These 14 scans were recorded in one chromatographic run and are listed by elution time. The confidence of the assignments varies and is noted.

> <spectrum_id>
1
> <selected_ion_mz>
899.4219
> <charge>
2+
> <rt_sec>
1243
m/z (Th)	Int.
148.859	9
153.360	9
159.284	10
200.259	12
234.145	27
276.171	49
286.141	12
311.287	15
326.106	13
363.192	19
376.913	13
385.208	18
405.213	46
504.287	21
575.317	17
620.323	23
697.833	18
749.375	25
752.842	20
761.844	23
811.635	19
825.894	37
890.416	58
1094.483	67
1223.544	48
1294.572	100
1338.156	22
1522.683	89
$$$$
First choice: FKEVAESEEEKEESK - almost certain
Modifications: none
Stretches of unproven order: S7-E9, K11-E12, S14-K15
Peak identities: 1294.572 is y11; 1522.683 is y13; 1094.483 is y9; 890.416 is precursor-18^2; 276.171 is b2; 1223.544 is y10; 405.213 is b3; 825.894 is y14^2; 234.145 is y2; 749.375 is y6; 761.844 is y13^2; 620.323 is y5; 504.287 is b4; 752.842 is y13-18^2; 363.192 is y3; 575.317 is b5

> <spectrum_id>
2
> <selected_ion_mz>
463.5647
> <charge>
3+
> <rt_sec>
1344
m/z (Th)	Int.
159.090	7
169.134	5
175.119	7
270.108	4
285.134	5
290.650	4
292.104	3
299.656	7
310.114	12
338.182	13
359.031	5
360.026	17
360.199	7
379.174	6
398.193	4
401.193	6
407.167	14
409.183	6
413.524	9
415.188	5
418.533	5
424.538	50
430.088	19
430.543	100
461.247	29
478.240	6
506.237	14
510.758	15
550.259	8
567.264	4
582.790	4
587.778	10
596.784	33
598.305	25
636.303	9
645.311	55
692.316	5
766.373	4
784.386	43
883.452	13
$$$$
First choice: VPGDHVWHTANR - almost certain
Modifications: none
Stretches of unproven order: G3-D4, A10-N11
Peak identities: 430.543 is y11^3; 645.311 is y11^2; 784.386 is y6; 596.784 is y10^2; 461.247 is y4; 598.305 is y5; 510.758 is y8^2; 506.237 is b5; 407.167 is PGDH internal; 883.452 is y7; 310.114 is GDH internal; 587.778 is y10-18^2; 636.303 is y11-18^2; 299.656 is y5^2; 159.090 is immonium W; 175.119 is y1; 360.199 is y3; 478.240 is a5; 409.183 is GDHV internal; 692.316 is PGDHVW internal; 169.134 is a2; 270.108 is PGD internal; 398.193 is y10^3; 290.650 is y5-18^2; 766.373 is y6-18

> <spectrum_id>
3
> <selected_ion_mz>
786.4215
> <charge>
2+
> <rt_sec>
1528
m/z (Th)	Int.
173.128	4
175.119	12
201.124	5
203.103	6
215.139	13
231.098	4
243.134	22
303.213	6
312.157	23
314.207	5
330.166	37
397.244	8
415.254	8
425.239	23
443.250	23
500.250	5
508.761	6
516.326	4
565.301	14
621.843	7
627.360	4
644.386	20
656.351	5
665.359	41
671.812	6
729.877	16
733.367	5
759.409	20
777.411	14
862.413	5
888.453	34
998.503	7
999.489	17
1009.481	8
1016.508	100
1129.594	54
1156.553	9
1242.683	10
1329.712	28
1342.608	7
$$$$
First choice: IESLIQEDQNVKR - almost certain
Modifications: none
Stretches of unproven order: N10-V11
Peak identities: 1016.508 is y8; 1129.594 is y9; 665.359 is y11^2; 330.166 is b3; 888.453 is y7; 1329.712 is y11; 425.239 is b4-18; 312.157 is b3-18; 443.250 is b4; 243.134 is b2; 644.386 is y5; 759.409 is y6; 999.489 is y8-17; 729.877 is y12^2; 777.411 is precursor-18^2; 565.301 is y9^2; 215.139 is a2; 175.119 is y1; 1242.683 is y10; 415.254 is a4; 998.503 is y8-18; 621.843 is y10^2; 303.213 is y2; 508.761 is y8^2; 656.351 is y11-18^2; 201.124 is SL internal; 500.250 is y8-17^2; 314.207 is SLI internal; 173.128 is SL-28 internal; 627.360 is y5-17; 516.326 is y4

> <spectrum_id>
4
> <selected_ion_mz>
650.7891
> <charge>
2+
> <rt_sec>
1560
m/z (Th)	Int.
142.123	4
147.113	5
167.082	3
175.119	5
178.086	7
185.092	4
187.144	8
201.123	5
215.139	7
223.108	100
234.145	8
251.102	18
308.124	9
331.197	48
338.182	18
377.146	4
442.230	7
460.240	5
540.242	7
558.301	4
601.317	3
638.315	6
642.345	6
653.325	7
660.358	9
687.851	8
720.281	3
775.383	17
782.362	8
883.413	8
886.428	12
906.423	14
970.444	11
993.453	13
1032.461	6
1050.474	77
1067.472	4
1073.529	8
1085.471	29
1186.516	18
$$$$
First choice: SYGSMDSLEPSK - almost certain
Modifications: none
Stretches of unproven order: S1-Y2, S7-L8
Peak identities: 223.108 is a2; 1050.474 is y10; 331.197 is y3; 251.102 is b2; 775.383 is y7; 906.423 is y8; 993.453 is y9; 660.358 is y6; 308.124 is b3; 234.145 is y2; 442.230 is y4-18; 642.345 is y6-18; 1032.461 is y10-18; 460.240 is y4; 147.113 is y1; 201.123 is SL internal; 185.092 is PS internal; 377.146 is b4-18; 167.082 is PS-18 internal

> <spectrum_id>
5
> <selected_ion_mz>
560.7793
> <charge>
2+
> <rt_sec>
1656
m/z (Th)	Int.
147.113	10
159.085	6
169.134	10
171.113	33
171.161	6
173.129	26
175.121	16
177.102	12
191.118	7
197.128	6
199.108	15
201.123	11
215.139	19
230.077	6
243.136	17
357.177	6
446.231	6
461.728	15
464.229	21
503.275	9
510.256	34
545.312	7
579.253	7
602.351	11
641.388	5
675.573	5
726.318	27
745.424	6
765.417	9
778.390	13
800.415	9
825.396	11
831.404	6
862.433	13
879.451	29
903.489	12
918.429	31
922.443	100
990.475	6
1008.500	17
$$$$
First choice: TPPVFDGTMR - highly likely
Modifications: none
Stretches of unproven order: G7-M9
Peak identities: 922.443 is y8; 510.256 is y9^2; 171.113 is a2; 726.318 is y6; 464.229 is y4; 175.121 is y1; 199.108 is b2; 461.728 is y8^2; 825.396 is y7; 169.134 is PV-28 internal; 579.253 is y5; 197.128 is PV internal

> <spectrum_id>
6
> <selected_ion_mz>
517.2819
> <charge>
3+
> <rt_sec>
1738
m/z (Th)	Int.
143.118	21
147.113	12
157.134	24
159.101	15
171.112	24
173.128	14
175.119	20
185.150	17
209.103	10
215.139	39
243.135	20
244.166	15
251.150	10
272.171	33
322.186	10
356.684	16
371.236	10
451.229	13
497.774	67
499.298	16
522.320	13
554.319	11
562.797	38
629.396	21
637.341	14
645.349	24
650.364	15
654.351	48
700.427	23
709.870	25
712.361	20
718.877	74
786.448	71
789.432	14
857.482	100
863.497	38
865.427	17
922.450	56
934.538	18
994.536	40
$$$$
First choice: IEEALHASSLQVPR - almost certain
Modifications: none
Stretches of unproven order: E3-A4, S8-L10
Peak identities: 857.482 is y8; 718.877 is y13^2; 786.448 is y7; 497.774 is y9^2; 654.351 is y12^2; 994.536 is y9; 215.139 is a2; 272.171 is y2; 709.870 is y13-18^2; 645.349 is y12-18^2; 243.135 is b2; 175.119 is y1; 499.298 is y4; 451.229 is EALH internal; 554.319 is y10^2; 251.150 is LH internal; 322.186 is ALH internal; 209.103 is HA internal; 371.236 is y3

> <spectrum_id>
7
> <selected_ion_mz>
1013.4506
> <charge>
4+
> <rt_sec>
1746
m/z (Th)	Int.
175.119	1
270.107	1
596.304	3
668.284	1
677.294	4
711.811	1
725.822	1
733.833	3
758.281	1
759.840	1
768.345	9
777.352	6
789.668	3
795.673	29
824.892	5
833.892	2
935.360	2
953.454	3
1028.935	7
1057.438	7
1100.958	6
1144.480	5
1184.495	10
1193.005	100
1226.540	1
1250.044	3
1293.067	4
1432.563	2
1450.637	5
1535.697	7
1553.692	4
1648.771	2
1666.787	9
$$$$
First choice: KPTPGDPVDDDTDLSIPSSGPSGSYDHSASDTNTTSHHR - highly likely
Modifications: none
Stretches of unproven order: K1-D6, P7-D13, P21-D26, H27-S28, A29-D31, T32-H38
Peak identities: 1193.005 is y23^2; 795.673 is y23^3; 1184.495 is y23-17^2; 1666.787 is b16; 768.345 is b15-18^2; 1028.935 is y19^2; 1535.697 is b15-18; 1057.438 is y20^2; 1100.958 is y21^2; 777.352 is b15^2; 1450.637 is y13; 824.892 is b16-18^2; 1144.480 is y22^2; 1553.692 is b15; 1293.067 is y25^2; 677.294 is b13^2; 596.304 is b6; 733.833 is b14^2; 953.454 is y8; 1648.771 is b16-18; 833.892 is b16^2; 175.119 is y1; 1226.540 is y11; 725.822 is y13^2; 668.284 is b13-18^2; 270.107 is PGD internal

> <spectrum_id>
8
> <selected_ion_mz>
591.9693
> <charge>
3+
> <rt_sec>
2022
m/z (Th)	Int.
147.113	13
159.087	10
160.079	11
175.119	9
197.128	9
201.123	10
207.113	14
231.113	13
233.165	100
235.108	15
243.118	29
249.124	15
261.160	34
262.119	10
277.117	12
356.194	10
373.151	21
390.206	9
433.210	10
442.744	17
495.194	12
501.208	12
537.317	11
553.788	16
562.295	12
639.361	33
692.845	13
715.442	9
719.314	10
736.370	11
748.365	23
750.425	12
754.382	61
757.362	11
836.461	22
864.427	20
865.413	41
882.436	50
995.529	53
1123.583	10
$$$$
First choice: FLEFNQLQDGGHQLK - almost certain
Modifications: none
Stretches of unproven order: F1-L2, F4-N5, G10-L14
Peak identities: 233.165 is a2; 754.382 is y7; 995.529 is y9; 882.436 is y8; 865.413 is y8-17; 261.160 is b2; 639.361 is y6; 748.365 is y13-18^2; 864.427 is y8-18; 553.788 is y10-17^2; 249.124 is EF-28 internal; 147.113 is y1; 692.845 is y12^2; 277.117 is EF internal; 562.295 is y10^2; 736.370 is y7-18; 757.362 is y13^2; 262.119 is FN internal; 356.194 is NQL internal; 1123.583 is y10; 433.210 is y8-17^2; 390.206 is b3

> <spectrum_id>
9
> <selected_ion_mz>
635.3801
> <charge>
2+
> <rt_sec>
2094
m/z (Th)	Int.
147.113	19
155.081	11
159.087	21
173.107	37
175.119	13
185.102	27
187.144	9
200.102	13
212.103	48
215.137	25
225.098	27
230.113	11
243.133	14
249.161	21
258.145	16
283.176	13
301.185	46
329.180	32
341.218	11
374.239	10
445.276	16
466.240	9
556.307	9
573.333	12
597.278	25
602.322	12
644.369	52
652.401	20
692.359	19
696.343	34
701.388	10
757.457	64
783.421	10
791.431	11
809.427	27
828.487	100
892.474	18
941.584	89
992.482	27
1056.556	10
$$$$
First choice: ATGVIALAQANLK - almost certain
Modifications: none
Stretches of unproven order: A1-G3, N11-L12
Peak identities: 828.487 is y8; 941.584 is y9; 757.457 is y7; 644.369 is y6; 212.103 is b3-18; 301.185 is a4; 329.180 is b4; 147.113 is y1; 258.145 is TGV internal; 445.276 is y4; 200.102 is AQ internal; 573.333 is y5; 230.113 is b3; 155.081 is b2-18; 341.218 is GVIA internal; 374.239 is y3; 556.307 is y5-17

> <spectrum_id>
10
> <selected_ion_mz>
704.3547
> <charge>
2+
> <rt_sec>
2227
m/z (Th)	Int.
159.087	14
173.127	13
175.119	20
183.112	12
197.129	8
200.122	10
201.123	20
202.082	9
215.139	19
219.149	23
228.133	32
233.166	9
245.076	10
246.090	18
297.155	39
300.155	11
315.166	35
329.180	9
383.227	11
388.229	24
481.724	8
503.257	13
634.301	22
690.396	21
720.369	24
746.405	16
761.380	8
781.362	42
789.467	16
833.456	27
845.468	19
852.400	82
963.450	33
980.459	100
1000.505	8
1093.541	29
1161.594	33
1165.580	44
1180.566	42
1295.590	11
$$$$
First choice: LNSIQAFMDVNR - almost certain
Modifications: none
Stretches of unproven order: L1-N2, V10-N11
Peak identities: 980.459 is y8; 852.400 is y7; 781.362 is y6; 1180.566 is y10; 297.155 is b3-18; 315.166 is b3; 228.133 is b2; 1093.541 is y9; 388.229 is y3; 634.301 is y5; 201.123 is SI internal; 175.119 is y1; 503.257 is y4; 173.127 is SI-28 internal; 183.112 is SI-18 internal; 329.180 is SIQ internal; 202.082 is NS internal; 481.724 is y8-18^2

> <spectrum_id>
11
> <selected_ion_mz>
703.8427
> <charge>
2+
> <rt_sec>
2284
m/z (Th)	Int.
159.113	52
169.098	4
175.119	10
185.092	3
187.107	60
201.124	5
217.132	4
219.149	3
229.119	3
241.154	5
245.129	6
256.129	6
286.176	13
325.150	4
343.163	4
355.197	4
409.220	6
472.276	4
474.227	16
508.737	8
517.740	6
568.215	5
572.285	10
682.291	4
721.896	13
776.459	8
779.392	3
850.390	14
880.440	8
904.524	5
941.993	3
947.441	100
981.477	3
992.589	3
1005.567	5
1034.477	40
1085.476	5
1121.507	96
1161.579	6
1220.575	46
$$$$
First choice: SVVSSPFMYSFR - almost certain
Modifications: none
Stretches of unproven order: S1-V2, F7-M8, S10-F11
Peak identities: 947.441 is y7; 1121.507 is y9; 187.107 is b2; 159.113 is a2; 1220.575 is y10; 1034.477 is y8; 474.227 is y7^2; 850.390 is y6; 286.176 is b3; 572.285 is y4; 175.119 is y1; 508.737 is y8-18^2; 409.220 is y3; 245.129 is PF internal; 517.740 is y8^2; 169.098 is b2-18; 217.132 is PF-28 internal; 355.197 is b4-18; 185.092 is SP internal

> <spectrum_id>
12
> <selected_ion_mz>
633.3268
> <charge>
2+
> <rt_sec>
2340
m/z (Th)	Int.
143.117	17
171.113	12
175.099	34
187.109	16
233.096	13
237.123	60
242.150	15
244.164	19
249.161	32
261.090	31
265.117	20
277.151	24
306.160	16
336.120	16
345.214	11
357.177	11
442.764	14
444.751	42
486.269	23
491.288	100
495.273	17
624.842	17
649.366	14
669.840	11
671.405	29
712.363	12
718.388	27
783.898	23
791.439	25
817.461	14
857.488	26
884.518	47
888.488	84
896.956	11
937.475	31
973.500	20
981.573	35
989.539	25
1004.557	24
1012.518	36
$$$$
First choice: MEFWGVAVTPK at M+1 - more likely than not
Peak identities: 249.161 is y5-18^2; 261.090 is b2; 671.405 is y7; 857.488 is y8; 1004.557 is y9; 244.164 is y2; 233.096 is a2; 345.214 is y3

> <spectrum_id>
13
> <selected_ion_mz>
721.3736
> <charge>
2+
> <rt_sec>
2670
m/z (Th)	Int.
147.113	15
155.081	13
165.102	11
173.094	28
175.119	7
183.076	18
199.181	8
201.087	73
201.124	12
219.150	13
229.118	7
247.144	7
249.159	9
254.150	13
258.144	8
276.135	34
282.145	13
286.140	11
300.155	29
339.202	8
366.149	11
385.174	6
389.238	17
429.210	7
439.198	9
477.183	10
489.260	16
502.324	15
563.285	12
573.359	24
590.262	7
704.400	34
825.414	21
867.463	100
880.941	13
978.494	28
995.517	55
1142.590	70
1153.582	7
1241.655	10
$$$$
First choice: EAVFQYMALLEK - almost certain
Modifications: none
Stretches of unproven order: E1-A2, L10-E11
Peak identities: 867.463 is y7; 201.087 is b2; 1142.590 is y9; 995.517 is y8; 276.135 is FQ internal; 704.400 is y6; 300.155 is b3; 173.094 is a2; 978.494 is y8-17; 573.359 is y5; 183.076 is b2-18; 389.238 is y3; 489.260 is y8-18^2; 147.113 is y1; 502.324 is y4; 282.145 is b3-18; 219.150 is VF-28 internal; 563.285 is y9-17^2; 366.149 is YMA internal; 1241.655 is y10; 439.198 is FQY internal; 258.144 is y2-18; 247.144 is VF internal; 429.210 is b4-18

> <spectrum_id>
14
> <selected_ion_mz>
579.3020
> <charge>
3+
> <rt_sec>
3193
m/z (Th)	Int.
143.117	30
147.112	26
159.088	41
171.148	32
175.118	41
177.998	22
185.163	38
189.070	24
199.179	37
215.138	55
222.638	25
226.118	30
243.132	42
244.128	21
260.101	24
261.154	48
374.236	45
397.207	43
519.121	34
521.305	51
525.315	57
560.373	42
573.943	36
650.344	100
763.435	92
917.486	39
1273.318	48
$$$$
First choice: MGLEAAVEATLEFLNK - highly likely
Modifications: none
Stretches of unproven order: M1-G2, L3-T10
Peak identities: 650.344 is y5; 763.435 is y6; 521.305 is y4; 261.154 is y2; 374.236 is y3; 917.486 is y8-18; 147.112 is y1; 189.070 is b2; 244.128 is y2-17

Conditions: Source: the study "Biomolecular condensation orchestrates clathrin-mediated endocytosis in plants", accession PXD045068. The sample analysed here came from Arabidopsis thaliana. PSB-D Arabidopsis cell suspension cultures expressing AtEH1-linker-TurboID; biotinylated proteins streptavidin-enriched and digested; LC-MS/MS on Q Exactive; Mascot search; enrichment scored against unrelated-bait TurboID datasets. The sample: strain: PSB-D; material: cell suspension culture. The sample was digested using trypsin. Source instrument: Q Exactive.